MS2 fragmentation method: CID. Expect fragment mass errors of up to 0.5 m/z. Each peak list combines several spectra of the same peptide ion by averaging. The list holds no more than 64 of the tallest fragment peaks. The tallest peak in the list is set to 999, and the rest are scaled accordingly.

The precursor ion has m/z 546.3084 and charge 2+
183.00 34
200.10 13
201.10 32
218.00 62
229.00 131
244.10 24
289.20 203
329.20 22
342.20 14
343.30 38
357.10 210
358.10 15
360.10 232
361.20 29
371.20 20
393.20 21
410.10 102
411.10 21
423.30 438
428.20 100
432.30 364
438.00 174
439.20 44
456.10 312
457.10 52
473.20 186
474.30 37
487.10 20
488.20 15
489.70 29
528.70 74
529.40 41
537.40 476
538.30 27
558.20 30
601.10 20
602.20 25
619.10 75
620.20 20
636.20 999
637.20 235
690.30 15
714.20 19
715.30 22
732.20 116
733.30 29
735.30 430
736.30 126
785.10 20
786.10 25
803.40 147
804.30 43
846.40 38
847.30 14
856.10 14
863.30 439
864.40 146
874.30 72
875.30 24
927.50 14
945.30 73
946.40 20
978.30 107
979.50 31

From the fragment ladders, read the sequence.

A neutral mass of 1090.602 Da follows from the precursor at m/z 546.3084 with charge 2+.

Take water plus a proton (19.018) as the start and read the y series from the C-terminus:
y2 218.00: +198.98 = a mass that would fit A + K/Q
y3 289.20: +71.20 = A
y4 360.10: +70.90 = A
y5 473.20: +113.10 = L/I
y6 636.20: +163.00 = Y
y7 735.30: +99.10 = V
y8 863.30: +128.00 = K/Q
y9 978.30: +115.00 = D
Taking the last y ion from MH+ leaves 113.31 = L/I

Take a proton (1.007) as the start and read the b series from the N-terminus:
b2 229.00: +227.99 = a mass that would fit D + L/I, or E + V, or M + P, or N + N
b3 357.10: +128.10 = K/Q
b4 456.10: +99.00 = V
b5 619.10: +163.00 = Y
b6 732.20: +113.10 = L/I
b7 803.40: +71.20 = A
b8 874.30: +70.90 = A
b9 945.30: +71.00 = A
Last b -> MH+ - H2O (whole peptide): 128.30 = K/Q

The matched peptide is IDQVYLAAAK, calculated mass 1090.602 Da. The steps do not tell L from I or K from Q, so the letters chosen there are not shown by the ladders.

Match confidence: 99%
Peaks accounted for:
y2 218.00
b2 229.00
y3 289.20
a3 329.20
b3 357.10
b3 isotope 358.10
y4 360.10
y4 isotope 361.20
a4 428.20
y8^2 432.30
b4-H2O 438.00
b4 456.10
b4 isotope 457.10
y5 473.20
y5 isotope 474.30
y9^2 489.70
prec-H2O^2 537.40
b5-H2O 601.10
b5-NH3 602.20
b5 619.10
b5 isotope 620.20
y6 636.20
y6 isotope 637.20
b6-NH3 715.30
b6 732.20
b6 isotope 733.30
y7 735.30
y7 isotope 736.30
b7 803.40
b7 isotope 804.30
y8 863.30
y8 isotope 864.40
b8 874.30
b8 isotope 875.30
b9 945.30
b9 isotope 946.40
y9 978.30